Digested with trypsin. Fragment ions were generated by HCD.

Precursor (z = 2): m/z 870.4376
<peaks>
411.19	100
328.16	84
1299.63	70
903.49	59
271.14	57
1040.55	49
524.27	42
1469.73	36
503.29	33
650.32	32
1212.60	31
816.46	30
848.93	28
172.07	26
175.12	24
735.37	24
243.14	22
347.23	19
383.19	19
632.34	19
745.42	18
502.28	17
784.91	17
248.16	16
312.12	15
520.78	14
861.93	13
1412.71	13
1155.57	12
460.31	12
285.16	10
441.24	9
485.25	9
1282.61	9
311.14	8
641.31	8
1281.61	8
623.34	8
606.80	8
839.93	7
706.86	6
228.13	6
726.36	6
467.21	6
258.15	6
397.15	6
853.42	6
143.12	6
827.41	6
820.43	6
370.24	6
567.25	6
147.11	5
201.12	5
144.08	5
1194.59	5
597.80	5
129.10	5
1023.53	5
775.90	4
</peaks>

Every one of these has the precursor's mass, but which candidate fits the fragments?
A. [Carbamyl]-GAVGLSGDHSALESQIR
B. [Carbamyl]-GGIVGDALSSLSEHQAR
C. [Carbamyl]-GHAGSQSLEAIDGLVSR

It's A: [Carbamyl]-GAVGLSGDHSALESQIR.

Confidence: 99%
Identified fragments: 144.08 -> a2; 172.07 -> b2; 175.12 -> y1; 201.12 -> internal-LS; 228.13 -> internal-AVG; 243.14 -> a3; 258.15 -> internal-GLS; 271.14 -> b3; 328.16 -> b4; 397.15 -> internal-SGDH; 441.24 -> b5; 503.29 -> y4; 520.78 -> y9(2+); 597.80 -> y11-H2O(2+); 606.80 -> y11(2+); 632.34 -> y5; 641.31 -> y12-H2O(2+); 650.32 -> y12(2+); 706.86 -> y13(2+); 726.36 -> y14-H2O(2+); 735.37 -> y14(2+); 745.42 -> y6; 775.90 -> y15-H2O(2+); 784.91 -> y15(2+); 816.46 -> y7; 820.43 -> y16(2+); 861.93 -> precursor-NH3(2+); 903.49 -> y8; 1040.55 -> y9; 1155.57 -> y10; 1194.59 -> y11-H2O; 1212.60 -> y11; 1281.61 -> y12-H2O; 1282.61 -> y12-NH3; 1299.63 -> y12; 1412.71 -> y13; 1469.73 -> y14